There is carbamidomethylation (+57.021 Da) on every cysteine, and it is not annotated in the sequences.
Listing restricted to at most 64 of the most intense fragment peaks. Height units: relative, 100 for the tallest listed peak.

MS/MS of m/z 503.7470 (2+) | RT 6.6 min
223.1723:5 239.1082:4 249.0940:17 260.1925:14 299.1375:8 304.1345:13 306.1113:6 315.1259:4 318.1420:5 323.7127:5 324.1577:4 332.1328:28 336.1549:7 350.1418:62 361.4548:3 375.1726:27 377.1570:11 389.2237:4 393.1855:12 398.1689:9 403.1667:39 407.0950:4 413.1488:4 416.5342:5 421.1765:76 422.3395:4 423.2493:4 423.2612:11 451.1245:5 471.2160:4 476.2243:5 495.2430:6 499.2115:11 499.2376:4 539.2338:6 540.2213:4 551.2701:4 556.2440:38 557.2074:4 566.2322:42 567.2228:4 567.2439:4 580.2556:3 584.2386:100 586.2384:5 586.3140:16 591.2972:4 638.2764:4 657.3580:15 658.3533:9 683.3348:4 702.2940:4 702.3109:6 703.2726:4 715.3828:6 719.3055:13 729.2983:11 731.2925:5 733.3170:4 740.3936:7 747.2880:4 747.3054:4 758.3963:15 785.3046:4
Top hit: (-18.01)-EHTAYYIK
Confidence: 0.75
Precursor neutral mass: 1005.479 Da
Peak assignments:
  260.1925 y2
  423.2612 y3
  586.3140 y4
  657.3580 y5
  758.3963 y6
  249.0940 b2
  350.1418 b3
  421.1765 b4
  584.2386 b5
  747.3054 b6
  740.3936 y6-H2O
  332.1328 b3-H2O
  403.1667 b4-H2O
  566.2322 b5-H2O
  729.2983 b6-H2O
  393.1855 a4
  556.2440 a5
  719.3055 a6
  239.1082 int(HT)
  499.2115 int(TAYY)

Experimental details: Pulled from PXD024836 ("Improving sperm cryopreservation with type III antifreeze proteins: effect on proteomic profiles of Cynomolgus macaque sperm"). Enzymatic digestion was performed using trypsin. Instrument = timsTOF Pro.